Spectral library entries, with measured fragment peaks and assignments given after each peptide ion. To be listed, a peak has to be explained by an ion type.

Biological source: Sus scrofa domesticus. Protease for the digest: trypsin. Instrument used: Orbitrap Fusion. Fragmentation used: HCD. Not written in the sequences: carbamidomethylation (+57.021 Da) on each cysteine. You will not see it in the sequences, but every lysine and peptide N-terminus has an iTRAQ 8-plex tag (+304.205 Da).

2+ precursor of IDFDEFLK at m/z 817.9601
390.30 10 a1
418.29 61 b1
451.31 100 y1
533.32 66 b2
564.40 18 y2
680.39 12 b3
795.41 38 b4
822.49 11 y4-H2O
840.52 13 y4
924.46 43 b5
1071.53 19 b6
1184.62 12 b7
Certainty: very strong